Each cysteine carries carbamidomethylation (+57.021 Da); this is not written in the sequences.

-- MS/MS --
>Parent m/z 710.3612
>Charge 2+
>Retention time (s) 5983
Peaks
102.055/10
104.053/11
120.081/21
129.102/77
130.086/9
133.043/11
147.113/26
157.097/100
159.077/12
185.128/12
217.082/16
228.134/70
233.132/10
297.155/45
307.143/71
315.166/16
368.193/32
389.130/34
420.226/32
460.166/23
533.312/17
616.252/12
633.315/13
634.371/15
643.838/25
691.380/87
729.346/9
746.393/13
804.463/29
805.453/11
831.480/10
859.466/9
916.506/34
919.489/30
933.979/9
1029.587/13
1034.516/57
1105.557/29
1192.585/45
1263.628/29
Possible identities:
- (+43.01)-LASADDIGTLICK (99%)
Molecular formula: C59H102N16O22S
Share of listed intensity explained: 78%
Backbone bonds with an ion: 11 of 12
Protein: Nucleosome-remodeling factor subunit BPTF (BPTF, Q12830)
Protein positions: 1346-1358
Taxon: Homo sapiens
Order not shown by the fragments: G8-T9
Ion assignments:
129.102	a1
130.086	y1-NH3
133.043	imm. C(cam)
147.113	y1
157.097	b1
159.077	internal AS
228.134	b2
297.155	b3-H2O
307.143	y2
315.166	b3
368.193	b4-H2O
389.130	internal SADD
420.226	y3
533.312	y4
616.252	b6
691.380	y6
729.346	b7
804.463	y7
919.489	y8
1034.516	y9
1105.557	y10
1192.585	y11
1263.628	y12

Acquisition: Material from Homo sapiens was analysed. Recorded for this sample: strain: U2OS; treatment: hydroxyurea; time: 2 h; extract: His10-SUMO-2 conjugate purification (denaturing). Protease for the digest: trypsin. The technique used to fragment the peptides was HCD.